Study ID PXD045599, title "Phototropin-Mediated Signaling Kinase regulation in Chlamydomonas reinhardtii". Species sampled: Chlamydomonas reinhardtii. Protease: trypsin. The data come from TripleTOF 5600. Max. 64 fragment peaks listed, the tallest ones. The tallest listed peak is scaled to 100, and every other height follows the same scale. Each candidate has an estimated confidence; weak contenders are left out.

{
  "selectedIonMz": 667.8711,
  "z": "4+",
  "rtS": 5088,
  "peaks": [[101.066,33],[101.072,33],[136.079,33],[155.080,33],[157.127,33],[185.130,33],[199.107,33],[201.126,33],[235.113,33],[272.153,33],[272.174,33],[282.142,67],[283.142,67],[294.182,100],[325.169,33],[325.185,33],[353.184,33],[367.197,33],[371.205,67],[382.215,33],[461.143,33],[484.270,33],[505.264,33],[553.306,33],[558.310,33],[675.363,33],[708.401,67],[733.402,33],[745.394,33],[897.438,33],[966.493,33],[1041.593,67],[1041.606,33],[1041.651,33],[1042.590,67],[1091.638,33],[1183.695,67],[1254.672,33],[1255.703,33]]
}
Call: EVAALSLGAQYPTLAAAPHVIIDGYK, 60%
Matched peaks:
imm. Q: 101.072
a2: 201.126
b3-H2O: 282.142
b4-H2O: 353.184
y3: 367.197
b5: 484.270
b6-H2O: 553.306
y6: 708.401
y9: 1041.593
y9 iso1: 1042.590
y12: 1254.672